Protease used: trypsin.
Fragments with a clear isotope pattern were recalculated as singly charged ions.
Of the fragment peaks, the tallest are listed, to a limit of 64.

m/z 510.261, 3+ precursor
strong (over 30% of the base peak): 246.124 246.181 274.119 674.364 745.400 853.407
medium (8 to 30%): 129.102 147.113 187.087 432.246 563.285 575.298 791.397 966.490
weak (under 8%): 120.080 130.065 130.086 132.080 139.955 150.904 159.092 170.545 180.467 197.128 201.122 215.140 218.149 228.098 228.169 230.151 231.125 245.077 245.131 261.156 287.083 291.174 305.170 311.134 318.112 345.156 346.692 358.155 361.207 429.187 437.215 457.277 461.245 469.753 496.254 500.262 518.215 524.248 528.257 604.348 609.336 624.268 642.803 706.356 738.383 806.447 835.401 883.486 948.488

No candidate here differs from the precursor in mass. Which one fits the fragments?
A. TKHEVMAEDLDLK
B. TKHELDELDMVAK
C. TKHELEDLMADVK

Answer: C
Matches among the b and y ions: 3 for A, 9 for B and 13 for C.

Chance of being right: 0.99
Peak identities:
147.113,y1
246.181,y2
361.207,y3
432.246,y4
563.285,y5
791.397,y7
230.151,b2
496.254,b4
609.336,b5
305.170,b5^2
738.383,b6
853.407,b7
966.490,b8
129.102,y1-18
130.086,y1-17
228.169,y2-18
835.401,b7-18
948.488,b8-18
318.112,internal MAD